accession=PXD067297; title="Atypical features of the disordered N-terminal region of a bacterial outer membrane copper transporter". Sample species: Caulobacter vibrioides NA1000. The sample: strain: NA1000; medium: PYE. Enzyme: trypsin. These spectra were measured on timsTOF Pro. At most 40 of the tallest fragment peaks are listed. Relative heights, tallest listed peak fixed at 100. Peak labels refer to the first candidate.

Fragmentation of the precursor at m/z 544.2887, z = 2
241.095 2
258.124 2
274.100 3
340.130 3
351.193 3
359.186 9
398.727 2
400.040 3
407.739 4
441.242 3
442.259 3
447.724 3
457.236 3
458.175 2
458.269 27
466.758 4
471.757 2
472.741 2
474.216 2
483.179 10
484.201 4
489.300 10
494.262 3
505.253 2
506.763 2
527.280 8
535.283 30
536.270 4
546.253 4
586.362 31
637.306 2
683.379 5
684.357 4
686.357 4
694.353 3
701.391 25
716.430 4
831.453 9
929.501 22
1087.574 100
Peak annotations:
| m/z | ion |
|---|---|
| 274.100 | b(3) |
| 351.193 | y(6)++ |
| 407.739 | y(7)++ |
| 441.242 | y(4)-NH3 |
| 457.236 | b(9)++ |
| 458.269 | y(4) |
| 484.201 | b(5)-H2O |
| 535.283 | precursor-H2O++ |
| 586.362 | y(5) |
| 683.379 | y(6)-H2O |
| 684.357 | y(6)-NH3 |
| 701.391 | y(6) |
| 929.501 | y(8) |
| 1087.574 | precursor |
Suggested sequence: GTDIDKPSVR, 99%
Chemical formula: C45H78N14O17
Monoisotopic mass: 1086.5669 Da
Precursor error: -3.8 ppm
Explained intensity: 71%
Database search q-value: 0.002
Protein's organism: Caulobacter vibrioides
Cleavage: one end was not made by the enzyme
Order not fixed by the main ion series: G1-T2, P7-V9